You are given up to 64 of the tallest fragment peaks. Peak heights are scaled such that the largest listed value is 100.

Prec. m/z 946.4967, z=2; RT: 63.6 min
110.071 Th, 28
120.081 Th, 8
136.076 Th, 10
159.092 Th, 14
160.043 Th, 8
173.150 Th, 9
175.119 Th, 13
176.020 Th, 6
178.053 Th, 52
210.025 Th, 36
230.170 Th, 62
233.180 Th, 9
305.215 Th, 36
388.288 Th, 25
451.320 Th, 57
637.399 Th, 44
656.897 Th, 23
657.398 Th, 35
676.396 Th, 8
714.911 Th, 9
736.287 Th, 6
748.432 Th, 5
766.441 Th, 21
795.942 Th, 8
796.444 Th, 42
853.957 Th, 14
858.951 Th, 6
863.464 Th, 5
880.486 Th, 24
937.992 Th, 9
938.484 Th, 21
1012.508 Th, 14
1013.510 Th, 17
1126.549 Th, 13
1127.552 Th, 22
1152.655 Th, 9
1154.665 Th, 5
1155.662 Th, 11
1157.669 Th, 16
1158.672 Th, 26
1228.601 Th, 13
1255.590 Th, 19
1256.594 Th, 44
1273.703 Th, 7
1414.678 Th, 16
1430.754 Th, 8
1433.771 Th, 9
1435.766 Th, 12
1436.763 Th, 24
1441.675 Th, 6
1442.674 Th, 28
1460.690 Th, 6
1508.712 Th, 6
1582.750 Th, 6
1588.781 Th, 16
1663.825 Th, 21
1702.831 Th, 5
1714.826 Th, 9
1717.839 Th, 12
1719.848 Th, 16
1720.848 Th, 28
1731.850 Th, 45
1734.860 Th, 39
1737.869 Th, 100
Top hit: WDYDK[TMTpro]NEWK[TMTpro]
How sure: 0.99
Formula: C76[13C]14H128N16[15N]4O24; Error: +1.4 ppm; Intensity explained: 28%; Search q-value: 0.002; Organism: Mus musculus
Peak identities:
110.071 Th, 28 = unassigned
120.081 Th, 8 = unassigned
136.076 Th, 10 = imm. Y
159.092 Th, 14 = imm. W
160.043 Th, 8 = unassigned
173.150 Th, 9 = unassigned
175.119 Th, 13 = unassigned
176.020 Th, 6 = unassigned
178.053 Th, 52 = unassigned
210.025 Th, 36 = unassigned
230.170 Th, 62 = unassigned
233.180 Th, 9 = unassigned
305.215 Th, 36 = cleaved tag
388.288 Th, 25 = unassigned
451.320 Th, 57 = y1
637.399 Th, 44 = y2
656.897 Th, 23 = y5 2+
657.398 Th, 35 = y5 2+ M+1
676.396 Th, 8 = internal-K[TMTpro]NE
714.911 Th, 9 = unassigned
736.287 Th, 6 = unassigned
748.432 Th, 5 = y3-H2O
766.441 Th, 21 = y3
795.942 Th, 8 = y7 2+
796.444 Th, 42 = unassigned
853.957 Th, 14 = unassigned
858.951 Th, 6 = unassigned
863.464 Th, 5 = y4-NH3
880.486 Th, 24 = y4
937.992 Th, 9 = unassigned
938.484 Th, 21 = unassigned
1012.508 Th, 14 = b5
1013.510 Th, 17 = b5 M+1
1126.549 Th, 13 = b6
1127.552 Th, 22 = unassigned
1152.655 Th, 9 = unassigned
1154.665 Th, 5 = unassigned
1155.662 Th, 11 = unassigned
1157.669 Th, 16 = unassigned
1158.672 Th, 26 = unassigned
1228.601 Th, 13 = unassigned
1255.590 Th, 19 = b7
1256.594 Th, 44 = unassigned
1273.703 Th, 7 = unassigned
1414.678 Th, 16 = unassigned
1430.754 Th, 8 = unassigned
1433.771 Th, 9 = unassigned
1435.766 Th, 12 = unassigned
1436.763 Th, 24 = unassigned
1441.675 Th, 6 = b8
1442.674 Th, 28 = unassigned
1460.690 Th, 6 = unassigned
1508.712 Th, 6 = unassigned
1582.750 Th, 6 = unassigned
1588.781 Th, 16 = unassigned
1663.825 Th, 21 = unassigned
1702.831 Th, 5 = unassigned
1714.826 Th, 9 = unassigned
1717.839 Th, 12 = unassigned
1719.848 Th, 16 = unassigned
1720.848 Th, 28 = unassigned
1731.850 Th, 45 = unassigned
1734.860 Th, 39 = unassigned
1737.869 Th, 100 = unassigned

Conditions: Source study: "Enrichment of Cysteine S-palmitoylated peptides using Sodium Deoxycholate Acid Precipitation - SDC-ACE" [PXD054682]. Species listed for the study: Acyrthosiphon pisum and Mus musculus. Sample conditions: material: tissue membrane protein fraction (pooled TMT mix of six tissues); tmt channels: kidney, heart, brain, liver, brown adipose tissue, white adipose tissue (2 replicates each), tissue mixture; extract: SDC-ACE enriched de-palmitoylated peptides; method: TMTpro labelling, high pH RP fractionation, Orbitrap Exploris 480, HCD; fraction: high pH fraction 04. The protease used was trypsin. The peptide ions were fragmented by HCD.